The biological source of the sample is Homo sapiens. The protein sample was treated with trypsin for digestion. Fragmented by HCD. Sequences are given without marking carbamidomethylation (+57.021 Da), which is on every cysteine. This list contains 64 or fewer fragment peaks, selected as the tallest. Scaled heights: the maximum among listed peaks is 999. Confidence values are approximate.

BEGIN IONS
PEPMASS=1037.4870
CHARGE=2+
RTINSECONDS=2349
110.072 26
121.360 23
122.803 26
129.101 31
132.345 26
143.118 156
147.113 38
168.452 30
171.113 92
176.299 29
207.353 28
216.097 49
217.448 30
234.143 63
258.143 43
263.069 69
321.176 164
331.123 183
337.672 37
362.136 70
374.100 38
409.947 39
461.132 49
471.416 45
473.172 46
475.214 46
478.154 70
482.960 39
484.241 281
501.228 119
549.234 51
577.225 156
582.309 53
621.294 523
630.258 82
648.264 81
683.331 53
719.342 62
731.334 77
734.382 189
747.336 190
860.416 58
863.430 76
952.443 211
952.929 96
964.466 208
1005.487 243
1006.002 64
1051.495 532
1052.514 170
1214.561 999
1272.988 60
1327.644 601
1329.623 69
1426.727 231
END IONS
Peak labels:
ion	m/z
y(1)	147.113
y(2)	234.143
y(3)	321.176
y(4)	484.241
y(5)	621.294
y(6)	734.382
y(7)	863.430
y(8)	964.466
y(9)	1051.495
y(10)	1214.561
y(11)	1327.644
y(12)	1426.727
y(16)(2+)	952.443
b(2)	171.113
b(3)	258.143
b(5)	501.228
b(6)	648.264
b(7)	747.336
b(8)	860.416
y(1)-H2O	129.101
b(6)-H2O	630.258
b(7)-CH4SO	683.331
b(9)-H2O	1005.487
a(2)	143.118
a(7)	719.342
SQ internal	216.097
DM[+15.9949] internal	263.069
SQD internal	331.123
DM[+15.9949]V internal	362.136
immonium H	110.072
What it could be: {"AVSQDM[+15.9949]VIYSTEIHYSSK": "99%"}
Mods: oxidation on M6 | Monoisotopic mass: 2072.9725 Da | Precursor error: -6.3 ppm | Matched intensity: 80% | Protein: Placenta-specific protein 1 (PLAC1, Q9HBJ0) | Location: 86-103 | Measured neutral mass: 2072.959 Da | Residues the ladder does not order: A1-V2, Q4-D5